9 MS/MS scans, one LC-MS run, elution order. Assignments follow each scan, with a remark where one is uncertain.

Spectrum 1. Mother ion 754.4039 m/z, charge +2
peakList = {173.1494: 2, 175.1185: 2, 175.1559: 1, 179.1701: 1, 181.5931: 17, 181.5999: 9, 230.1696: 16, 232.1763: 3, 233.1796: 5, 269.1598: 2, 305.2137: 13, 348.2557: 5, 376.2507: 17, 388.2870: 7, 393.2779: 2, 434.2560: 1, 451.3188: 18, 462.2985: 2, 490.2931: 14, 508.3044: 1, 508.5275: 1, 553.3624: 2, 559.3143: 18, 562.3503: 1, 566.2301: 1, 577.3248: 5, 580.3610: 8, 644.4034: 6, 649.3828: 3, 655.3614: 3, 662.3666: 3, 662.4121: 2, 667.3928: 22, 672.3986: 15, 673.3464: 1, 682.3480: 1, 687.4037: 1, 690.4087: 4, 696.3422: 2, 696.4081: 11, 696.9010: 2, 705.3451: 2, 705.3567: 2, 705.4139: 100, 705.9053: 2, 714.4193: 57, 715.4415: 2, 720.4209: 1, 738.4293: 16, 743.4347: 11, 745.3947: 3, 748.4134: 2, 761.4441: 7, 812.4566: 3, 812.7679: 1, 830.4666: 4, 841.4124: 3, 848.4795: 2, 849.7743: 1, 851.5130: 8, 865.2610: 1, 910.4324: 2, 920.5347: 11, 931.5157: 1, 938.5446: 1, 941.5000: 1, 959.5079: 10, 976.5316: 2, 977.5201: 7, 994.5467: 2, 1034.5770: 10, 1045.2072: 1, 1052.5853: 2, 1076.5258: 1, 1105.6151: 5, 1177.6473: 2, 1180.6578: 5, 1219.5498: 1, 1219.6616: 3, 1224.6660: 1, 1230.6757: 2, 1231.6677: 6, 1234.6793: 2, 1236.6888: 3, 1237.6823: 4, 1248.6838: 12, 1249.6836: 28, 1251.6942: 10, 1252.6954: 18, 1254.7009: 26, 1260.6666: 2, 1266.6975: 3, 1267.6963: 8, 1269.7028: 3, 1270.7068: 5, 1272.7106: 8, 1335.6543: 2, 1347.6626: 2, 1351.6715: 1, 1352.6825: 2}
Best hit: [TMTpro]-ANS[Phospho]LASEK[TMTpro], 0.99
Molecular formula: C49[13C]14H109N12[15N]4O23P
Fragment ions: y1 at 451.3188, y2 at 580.3610, y3 at 667.3928, y4 at 738.4293, y5 at 851.5130, b1 at 376.2507, b2 at 490.2931, b5 at 841.4124, y2-H2O at 562.3503, y3-H2O at 649.3828, y4-H2O at 720.4209, y6-H3PO4 at 920.5347, y7-H3PO4 at 1034.5770, b3-H3PO4 at 559.3143, b4-H3PO4 at 672.3986, b5-H3PO4 at 743.4347, b6-H3PO4 at 830.4666, b6-H2O at 910.4324, b7-H3PO4 at 959.5079, a1 at 348.2557, a2 at 462.2985, p-H3PO4^2+ at 705.4139, p-H2O^2+ at 745.3947, intact tag at 305.2137

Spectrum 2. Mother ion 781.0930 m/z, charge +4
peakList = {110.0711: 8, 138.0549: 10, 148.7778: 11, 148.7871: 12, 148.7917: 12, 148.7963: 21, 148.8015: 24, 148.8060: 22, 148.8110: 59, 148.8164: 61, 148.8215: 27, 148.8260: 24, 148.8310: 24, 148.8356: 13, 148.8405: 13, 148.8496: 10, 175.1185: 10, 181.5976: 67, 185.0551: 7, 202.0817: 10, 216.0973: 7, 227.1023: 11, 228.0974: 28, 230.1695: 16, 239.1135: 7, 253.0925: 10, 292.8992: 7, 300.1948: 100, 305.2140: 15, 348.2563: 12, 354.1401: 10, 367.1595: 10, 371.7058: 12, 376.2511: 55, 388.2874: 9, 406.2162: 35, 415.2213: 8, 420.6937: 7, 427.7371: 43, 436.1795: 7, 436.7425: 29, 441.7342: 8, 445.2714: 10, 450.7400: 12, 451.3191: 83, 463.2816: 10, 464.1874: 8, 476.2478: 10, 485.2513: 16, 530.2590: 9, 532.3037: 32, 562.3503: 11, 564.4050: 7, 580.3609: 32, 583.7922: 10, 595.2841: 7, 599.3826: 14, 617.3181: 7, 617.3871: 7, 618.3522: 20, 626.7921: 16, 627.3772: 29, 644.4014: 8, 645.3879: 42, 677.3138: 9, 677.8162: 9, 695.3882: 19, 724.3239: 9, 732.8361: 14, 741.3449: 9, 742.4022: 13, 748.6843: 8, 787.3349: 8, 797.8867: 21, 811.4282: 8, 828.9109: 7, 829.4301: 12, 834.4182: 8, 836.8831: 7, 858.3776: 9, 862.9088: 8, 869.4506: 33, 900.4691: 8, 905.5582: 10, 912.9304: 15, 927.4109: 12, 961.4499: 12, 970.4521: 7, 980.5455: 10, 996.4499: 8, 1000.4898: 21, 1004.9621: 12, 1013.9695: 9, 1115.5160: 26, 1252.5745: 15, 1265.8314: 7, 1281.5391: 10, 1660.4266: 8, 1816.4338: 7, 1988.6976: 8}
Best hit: [TMTpro]-ASS[Phospho]IDS[Phospho]ASNTELQTHDMSSDEK[TMTpro], 0.80 or [TMTpro]-ASS[Phospho]IDSAS[Phospho]NTELQTHDMSSDEK[TMTpro], 0.15
Fragment ions, assuming the first: y1 at 451.3191, y2 at 580.3609, y3 at 695.3882, y5 at 869.4506, y6 at 1000.4898, y7 at 1115.5160, y8 at 1252.5745, y8^2+ at 626.7921, y9^2+ at 677.3138, y10^2+ at 741.3449, y11^2+ at 797.8867, y13^2+ at 912.9304, b1 at 376.2511, b2 at 463.2816, y2-H2O at 562.3503, y10-NH3^2+ at 732.8361, y15-NH3^2+ at 1004.9621, b2-H2O at 445.2714, b3-H3PO4 at 532.3037, b4-H3PO4 at 645.3879, b6-H3PO4 at 927.4109, a1 at 348.2563, int(THD) at 354.1401, imm(H) at 110.0711, intact tag at 305.2140, y9^2+ 13C at 677.8162

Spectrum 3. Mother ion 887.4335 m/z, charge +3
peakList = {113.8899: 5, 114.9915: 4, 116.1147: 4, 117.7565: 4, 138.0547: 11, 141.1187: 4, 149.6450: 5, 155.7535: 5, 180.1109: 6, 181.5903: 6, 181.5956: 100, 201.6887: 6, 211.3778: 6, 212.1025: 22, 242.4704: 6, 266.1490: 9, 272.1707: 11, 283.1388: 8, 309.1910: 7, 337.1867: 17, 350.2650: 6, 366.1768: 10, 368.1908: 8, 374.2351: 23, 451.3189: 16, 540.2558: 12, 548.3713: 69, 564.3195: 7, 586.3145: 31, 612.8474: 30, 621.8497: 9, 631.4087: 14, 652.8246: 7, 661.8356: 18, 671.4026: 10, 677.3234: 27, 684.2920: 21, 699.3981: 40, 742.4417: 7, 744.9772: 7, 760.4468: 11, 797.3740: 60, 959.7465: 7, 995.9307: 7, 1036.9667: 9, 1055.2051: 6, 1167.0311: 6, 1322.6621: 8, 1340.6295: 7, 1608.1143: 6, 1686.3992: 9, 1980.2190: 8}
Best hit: [TMTpro]-S[Phospho]PDLPNATSAPPAAQET[Phospho]PK[TMTpro], 0.90
Molecular formula: C97[13C]14H182N24[15N]4O42P2
Fragment ions: y1 at 451.3189, y2 at 548.3713, y9 at 1322.6621, y9^2+ at 661.8356, b3 at 684.2920, b4 at 797.3740, y3-H3PO4 at 631.4087, y4-H3PO4 at 760.4468, y8-H3PO4^2+ at 564.3195, y9-H3PO4^2+ at 612.8474, y9-H2O^2+ at 652.8246, b3-H3PO4 at 586.3145, b4-H3PO4 at 699.3981, int(PN) at 212.1025, int(APP) at 266.1490, int(PNA) at 283.1388, int(APPA) at 337.1867, int(PAAQ) at 368.1908

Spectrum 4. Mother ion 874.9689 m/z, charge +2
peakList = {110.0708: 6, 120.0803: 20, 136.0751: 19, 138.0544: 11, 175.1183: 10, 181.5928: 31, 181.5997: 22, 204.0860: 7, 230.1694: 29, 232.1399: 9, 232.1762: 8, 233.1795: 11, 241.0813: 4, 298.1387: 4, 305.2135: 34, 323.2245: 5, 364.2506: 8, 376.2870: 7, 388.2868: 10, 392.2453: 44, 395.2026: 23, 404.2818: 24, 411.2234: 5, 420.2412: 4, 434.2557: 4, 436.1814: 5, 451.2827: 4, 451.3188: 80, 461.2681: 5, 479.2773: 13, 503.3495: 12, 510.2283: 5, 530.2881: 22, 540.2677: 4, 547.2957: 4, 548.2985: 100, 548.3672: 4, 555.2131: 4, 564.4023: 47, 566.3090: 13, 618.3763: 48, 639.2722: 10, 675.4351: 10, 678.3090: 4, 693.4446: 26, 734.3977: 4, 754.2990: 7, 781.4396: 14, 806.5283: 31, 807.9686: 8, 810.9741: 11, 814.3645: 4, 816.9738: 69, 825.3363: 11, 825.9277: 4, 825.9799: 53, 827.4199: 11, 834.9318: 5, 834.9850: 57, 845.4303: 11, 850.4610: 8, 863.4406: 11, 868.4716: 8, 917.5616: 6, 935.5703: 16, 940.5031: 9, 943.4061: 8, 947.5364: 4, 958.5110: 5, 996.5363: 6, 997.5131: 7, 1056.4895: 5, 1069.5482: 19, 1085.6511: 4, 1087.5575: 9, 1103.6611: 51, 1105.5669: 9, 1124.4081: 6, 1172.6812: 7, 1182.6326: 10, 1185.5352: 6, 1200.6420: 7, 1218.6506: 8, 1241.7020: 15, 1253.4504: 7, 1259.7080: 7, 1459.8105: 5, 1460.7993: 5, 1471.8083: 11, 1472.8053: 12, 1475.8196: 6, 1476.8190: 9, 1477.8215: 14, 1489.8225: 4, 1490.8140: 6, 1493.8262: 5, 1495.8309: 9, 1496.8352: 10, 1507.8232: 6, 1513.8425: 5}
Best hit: [TMTpro]-SSS[Phospho]PAELELK[TMTpro], 0.99
Molecular formula: C61[13C]14H128N13[15N]4O27P
Fragment ions: y1 at 451.3188, y2 at 564.4023, y3 at 693.4446, y4 at 806.5283, y5 at 935.5703, y7 at 1103.6611, b1 at 392.2453, b2 at 479.2773, b5 at 814.3645, b6 at 943.4061, b7 at 1056.4895, b8 at 1185.5352, y3-H2O at 675.4351, y5-H2O at 917.5616, y7-H2O at 1085.6511, y8-H3PO4 at 1172.6812, y9-H3PO4 at 1259.7080, b2-H2O at 461.2681, b3-H3PO4 at 548.2985, b6-H3PO4 at 845.4303, b7-H3PO4 at 958.5110, b8-H3PO4 at 1087.5575, b9-H3PO4 at 1200.6420, a1 at 364.2506, a2 at 451.2827, p-H3PO4^2+ at 825.9799, int(PAE) at 298.1387, int(PAEL) at 411.2234, int(PAELE) at 540.2677, intact tag at 305.2135

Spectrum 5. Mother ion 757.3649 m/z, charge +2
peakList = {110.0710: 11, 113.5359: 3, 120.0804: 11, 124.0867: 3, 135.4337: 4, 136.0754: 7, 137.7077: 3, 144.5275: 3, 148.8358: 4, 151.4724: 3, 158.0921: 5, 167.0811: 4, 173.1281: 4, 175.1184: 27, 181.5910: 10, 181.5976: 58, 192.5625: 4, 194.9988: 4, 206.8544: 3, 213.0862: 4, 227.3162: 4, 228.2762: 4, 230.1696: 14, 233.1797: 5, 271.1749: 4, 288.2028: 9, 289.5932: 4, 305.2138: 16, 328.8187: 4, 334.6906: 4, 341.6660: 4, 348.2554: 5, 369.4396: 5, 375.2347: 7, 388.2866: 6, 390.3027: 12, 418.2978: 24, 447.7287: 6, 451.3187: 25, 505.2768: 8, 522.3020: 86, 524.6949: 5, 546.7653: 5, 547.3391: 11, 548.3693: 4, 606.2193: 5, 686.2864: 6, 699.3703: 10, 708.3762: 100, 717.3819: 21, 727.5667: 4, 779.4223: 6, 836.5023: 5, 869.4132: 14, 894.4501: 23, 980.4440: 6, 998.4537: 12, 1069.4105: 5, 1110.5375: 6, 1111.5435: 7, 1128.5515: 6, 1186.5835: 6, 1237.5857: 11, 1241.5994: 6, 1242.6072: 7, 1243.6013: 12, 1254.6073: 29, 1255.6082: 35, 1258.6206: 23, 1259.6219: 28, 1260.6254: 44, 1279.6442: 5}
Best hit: [TMTpro]-LEYS[Phospho]DFSIR, 0.99
Molecular formula: C59[13C]7H102N13[15N]2O23P
Fragment ions: y1 at 175.1184, y2 at 288.2028, y3 at 375.2347, y4 at 522.3020, b1 at 418.2978, b2 at 547.3391, y1-NH3 at 158.0921, y2-NH3 at 271.1749, y4-NH3 at 505.2768, y7-H3PO4 at 869.4132, y8-H3PO4 at 998.4537, b4-H3PO4 at 779.4223, b5-H3PO4 at 894.4501, b7-H3PO4 at 1128.5515, a1 at 390.3027, p-H3PO4^2+ at 708.3762, imm(F) at 120.0804, imm(Y) at 136.0754, intact tag at 305.2138

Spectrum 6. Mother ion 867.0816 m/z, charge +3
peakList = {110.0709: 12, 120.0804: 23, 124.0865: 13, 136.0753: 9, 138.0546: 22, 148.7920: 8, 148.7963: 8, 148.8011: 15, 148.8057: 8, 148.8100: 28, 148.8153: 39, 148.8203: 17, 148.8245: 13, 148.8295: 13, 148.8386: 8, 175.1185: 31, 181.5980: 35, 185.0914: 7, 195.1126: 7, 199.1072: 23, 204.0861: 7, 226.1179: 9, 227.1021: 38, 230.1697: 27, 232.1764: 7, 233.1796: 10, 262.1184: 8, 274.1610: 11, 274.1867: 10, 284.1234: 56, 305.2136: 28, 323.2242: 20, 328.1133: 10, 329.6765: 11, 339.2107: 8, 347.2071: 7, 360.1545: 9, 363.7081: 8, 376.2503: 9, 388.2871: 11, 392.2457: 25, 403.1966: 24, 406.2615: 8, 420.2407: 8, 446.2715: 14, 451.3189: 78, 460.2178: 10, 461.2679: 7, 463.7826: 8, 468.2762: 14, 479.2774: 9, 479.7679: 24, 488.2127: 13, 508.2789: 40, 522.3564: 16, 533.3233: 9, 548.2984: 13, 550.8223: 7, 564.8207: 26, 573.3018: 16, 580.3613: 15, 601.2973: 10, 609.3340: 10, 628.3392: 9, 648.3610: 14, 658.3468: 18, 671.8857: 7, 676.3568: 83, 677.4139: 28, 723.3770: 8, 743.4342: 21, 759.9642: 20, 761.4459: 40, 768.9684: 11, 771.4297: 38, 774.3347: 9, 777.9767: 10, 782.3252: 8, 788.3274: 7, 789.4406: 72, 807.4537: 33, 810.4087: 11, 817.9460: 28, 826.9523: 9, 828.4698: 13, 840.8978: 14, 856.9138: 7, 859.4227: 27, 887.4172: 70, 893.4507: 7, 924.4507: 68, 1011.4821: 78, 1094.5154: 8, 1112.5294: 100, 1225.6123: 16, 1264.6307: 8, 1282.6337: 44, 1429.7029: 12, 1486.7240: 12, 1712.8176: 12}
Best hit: [TMTpro]-SSS[Phospho]QIPEGFGLTSGGSNYSLAR, 0.95
Molecular formula: C102[13C]7H173N28[15N]2O41P
Fragment ions: y1 at 175.1185, y4 at 446.2715, y5 at 609.3340, y6 at 723.3770, y7 at 810.4087, y9 at 924.4507, y10 at 1011.4821, y11 at 1112.5294, y12 at 1225.6123, y13 at 1282.6337, y14 at 1429.7029, y15 at 1486.7240, y17 at 1712.8176, y17^2+ at 856.9138, b1 at 392.2457, b2 at 479.2774, b4 at 774.3347, b5 at 887.4172, y11-H2O at 1094.5154, y13-H2O at 1264.6307, b2-H2O at 461.2679, b3-H3PO4 at 548.2984, b4-H3PO4 at 676.3568, b5-H3PO4 at 789.4406, a5 at 859.4227, int(GFG) at 262.1184, int(PEG) at 284.1234, int(PEGFG) at 488.2127, int(PEGFGL) at 601.2973, imm(F) at 120.0804, imm(Y) at 136.0753, intact tag at 305.2136

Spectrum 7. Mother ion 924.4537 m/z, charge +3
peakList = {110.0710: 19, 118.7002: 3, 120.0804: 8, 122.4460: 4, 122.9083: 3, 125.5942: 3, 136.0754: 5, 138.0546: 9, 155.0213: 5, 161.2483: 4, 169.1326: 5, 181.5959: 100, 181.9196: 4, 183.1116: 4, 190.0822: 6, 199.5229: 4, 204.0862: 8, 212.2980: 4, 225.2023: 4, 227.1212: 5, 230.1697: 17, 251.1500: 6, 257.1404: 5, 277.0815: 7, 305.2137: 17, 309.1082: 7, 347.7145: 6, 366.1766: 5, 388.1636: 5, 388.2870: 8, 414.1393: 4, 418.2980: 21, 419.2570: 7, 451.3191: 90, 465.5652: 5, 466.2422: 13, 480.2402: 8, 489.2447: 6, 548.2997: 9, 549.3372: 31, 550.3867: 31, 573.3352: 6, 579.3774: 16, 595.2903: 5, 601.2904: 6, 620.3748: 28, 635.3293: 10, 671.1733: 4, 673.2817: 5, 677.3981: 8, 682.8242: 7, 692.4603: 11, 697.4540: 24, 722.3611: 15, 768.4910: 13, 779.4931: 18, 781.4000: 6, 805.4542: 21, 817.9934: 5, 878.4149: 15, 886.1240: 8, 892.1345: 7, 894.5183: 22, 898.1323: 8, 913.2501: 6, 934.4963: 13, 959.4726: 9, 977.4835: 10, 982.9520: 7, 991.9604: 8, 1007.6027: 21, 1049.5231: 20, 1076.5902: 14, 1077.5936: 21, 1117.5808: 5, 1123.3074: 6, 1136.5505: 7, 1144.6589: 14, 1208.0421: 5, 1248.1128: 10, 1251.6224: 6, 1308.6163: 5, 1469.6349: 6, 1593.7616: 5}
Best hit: [TMTpro]-NESSSS[Phospho]VQNYFHLDSLQK[TMTpro], 0.60 or [TMTpro]-NESSS[Phospho]SVQNYFHLDSLQK[TMTpro], 0.35
Fragment ions, assuming the first: y1 at 451.3191, y2 at 579.3774, y3 at 692.4603, y4 at 779.4931, y5 at 894.5183, y6 at 1007.6027, y7 at 1144.6589, b1 at 419.2570, b2 at 548.2997, b3 at 635.3293, b4 at 722.3611, b6-H3PO4 at 878.4149, b7-H3PO4 at 977.4835, int(HLD) at 366.1766, imm(H) at 110.0710, imm(F) at 120.0804, imm(Y) at 136.0754, intact tag at 305.2137

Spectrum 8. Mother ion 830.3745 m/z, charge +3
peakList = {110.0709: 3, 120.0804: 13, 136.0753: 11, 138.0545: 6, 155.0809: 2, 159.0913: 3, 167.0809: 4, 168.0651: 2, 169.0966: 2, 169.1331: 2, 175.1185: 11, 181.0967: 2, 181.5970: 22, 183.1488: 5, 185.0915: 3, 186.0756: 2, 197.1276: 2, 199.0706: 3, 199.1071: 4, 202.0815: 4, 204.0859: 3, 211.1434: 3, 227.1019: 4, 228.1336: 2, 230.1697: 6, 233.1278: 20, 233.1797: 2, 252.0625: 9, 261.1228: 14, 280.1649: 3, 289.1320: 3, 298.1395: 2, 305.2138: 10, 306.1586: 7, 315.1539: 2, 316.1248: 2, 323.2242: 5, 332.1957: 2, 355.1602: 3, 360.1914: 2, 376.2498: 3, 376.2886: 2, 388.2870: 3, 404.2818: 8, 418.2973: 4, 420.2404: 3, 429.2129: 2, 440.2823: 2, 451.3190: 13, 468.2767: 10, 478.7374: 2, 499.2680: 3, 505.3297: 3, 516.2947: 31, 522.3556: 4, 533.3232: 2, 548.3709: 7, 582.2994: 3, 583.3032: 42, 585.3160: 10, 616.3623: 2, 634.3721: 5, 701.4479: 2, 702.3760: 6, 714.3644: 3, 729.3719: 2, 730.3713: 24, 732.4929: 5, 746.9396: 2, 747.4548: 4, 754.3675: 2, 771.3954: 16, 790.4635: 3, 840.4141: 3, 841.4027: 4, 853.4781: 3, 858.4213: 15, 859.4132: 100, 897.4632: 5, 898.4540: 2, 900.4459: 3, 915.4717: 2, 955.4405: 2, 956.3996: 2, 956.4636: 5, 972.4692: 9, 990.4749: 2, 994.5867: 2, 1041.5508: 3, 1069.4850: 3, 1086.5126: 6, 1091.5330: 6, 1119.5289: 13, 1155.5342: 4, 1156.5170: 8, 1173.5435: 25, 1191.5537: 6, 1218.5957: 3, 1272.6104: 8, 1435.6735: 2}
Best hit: [TMTpro]-YDFEPYVSNNSWS[Phospho]PIMR, 0.99
Molecular formula: C104[13C]7H159N24[15N]2O35PS
Fragment ions: y1 at 175.1185, y2 at 306.1586, y4 at 516.2947, y7 at 956.3996, b1 at 468.2767, b2 at 583.3032, b3 at 730.3713, b4 at 859.4132, b5 at 956.4636, b6 at 1119.5289, b7 at 1218.5957, y2-NH3 at 289.1320, y4-NH3 at 499.2680, y5-H3PO4 at 585.3160, y6-H3PO4 at 771.3954, y7-H3PO4 at 858.4213, y8-H3PO4 at 972.4692, y9-H3PO4 at 1086.5126, y10-H3PO4 at 1173.5435, y11-H3PO4 at 1272.6104, y12-H3PO4 at 1435.6735, b4-H2O at 841.4027, a1 at 440.2823, a3 at 702.3760, a6 at 1091.5330, int(PI-CO) at 183.1488, int(EP-CO) at 199.1071, int(SN) at 202.0815, int(PI) at 211.1434, int(EP) at 227.1019, int(PY-CO) at 233.1278, int(PY) at 261.1228, int(SNN) at 316.1248, int(PYV) at 360.1914, imm(F) at 120.0804, imm(Y) at 136.0753, imm(W) at 159.0913, intact tag at 305.2138

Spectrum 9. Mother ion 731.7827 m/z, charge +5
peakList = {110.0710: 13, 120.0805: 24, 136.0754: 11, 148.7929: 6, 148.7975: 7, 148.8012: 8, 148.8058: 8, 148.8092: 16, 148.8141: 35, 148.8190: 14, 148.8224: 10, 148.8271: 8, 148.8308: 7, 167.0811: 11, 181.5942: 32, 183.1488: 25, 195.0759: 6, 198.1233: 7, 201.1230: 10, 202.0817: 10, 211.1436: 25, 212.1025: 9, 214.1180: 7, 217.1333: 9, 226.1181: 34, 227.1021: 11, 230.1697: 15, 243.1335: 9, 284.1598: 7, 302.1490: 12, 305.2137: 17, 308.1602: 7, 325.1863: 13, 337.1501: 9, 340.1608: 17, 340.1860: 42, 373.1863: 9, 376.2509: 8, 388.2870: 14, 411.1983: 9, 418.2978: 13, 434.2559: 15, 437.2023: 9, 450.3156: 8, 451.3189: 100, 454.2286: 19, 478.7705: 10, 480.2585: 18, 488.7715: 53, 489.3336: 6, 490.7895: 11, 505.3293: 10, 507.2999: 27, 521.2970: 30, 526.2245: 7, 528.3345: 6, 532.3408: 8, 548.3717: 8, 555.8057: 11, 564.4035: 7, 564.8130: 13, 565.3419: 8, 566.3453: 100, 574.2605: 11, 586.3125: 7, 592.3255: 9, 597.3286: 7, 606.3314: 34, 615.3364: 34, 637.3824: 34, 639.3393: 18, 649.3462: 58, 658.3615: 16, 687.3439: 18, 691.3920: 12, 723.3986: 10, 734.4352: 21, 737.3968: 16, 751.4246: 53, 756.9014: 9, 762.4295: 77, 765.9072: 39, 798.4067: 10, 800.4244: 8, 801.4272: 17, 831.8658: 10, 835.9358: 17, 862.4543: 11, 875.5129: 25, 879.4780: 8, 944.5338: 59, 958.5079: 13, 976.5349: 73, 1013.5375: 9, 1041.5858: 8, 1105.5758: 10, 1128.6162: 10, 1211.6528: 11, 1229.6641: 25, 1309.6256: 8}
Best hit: [TMTpro]-ETGGLLS[Phospho]PSTPFGASNLLVNPLEPQNADK[TMTpro], 0.98
Molecular formula: C146[13C]14H259N36[15N]4O54P
Fragment ions: y1 at 451.3189, y2 at 566.3453, y3 at 637.3824, y4 at 751.4246, y5 at 879.4780, y6 at 976.5349, y6^2+ at 488.7715, y7 at 1105.5758, y9^2+ at 658.3615, b1 at 434.2559, b3 at 592.3255, b4 at 649.3462, b5 at 762.4295, b6 at 875.5129, y5-NH3 at 862.4543, y6-NH3^2+ at 480.2585, b7-H3PO4 at 944.5338, b8-H3PO4 at 1041.5858, b9-H3PO4 at 1128.6162, b10-H3PO4 at 1229.6641, b10-H2O at 1309.6256, a5 at 734.4352, int(PL-CO) at 183.1488, int(PQ-CO) at 198.1233, int(SN) at 202.0817, int(PL) at 211.1436, int(NP) at 212.1025, int(VN) at 214.1180, int(PQ) at 226.1181, int(EP) at 227.1021, int(LE) at 243.1335, int(PFG) at 302.1490, int(NPL) at 325.1863, int(PQN) at 340.1608, int(PLE) at 340.1860, int(PFGA) at 373.1863, int(PQNA) at 411.1983, int(NPLE) at 454.2286, int(PQNAD) at 526.2245, int(PFGASN) at 574.2605, imm(F) at 120.0805, intact tag at 305.2137

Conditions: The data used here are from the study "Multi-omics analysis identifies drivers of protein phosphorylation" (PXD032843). The sample was sourced from Mus musculus. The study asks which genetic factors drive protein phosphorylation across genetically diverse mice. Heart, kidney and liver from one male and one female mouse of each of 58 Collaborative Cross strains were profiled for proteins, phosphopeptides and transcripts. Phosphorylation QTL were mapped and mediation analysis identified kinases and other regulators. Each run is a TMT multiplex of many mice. Sample details: strain: Collaborative Cross strains (mixed in multiplex); material: heart; treatment: fasted 6 hours; extract: Fe-NTA phosphopeptide enrichment; multiplexed samples: male and female mice of 58 Collaborative Cross strains plus pooled reference. Enzymatic digestion was performed using trypsin. Fragmentation was carried out by HCD.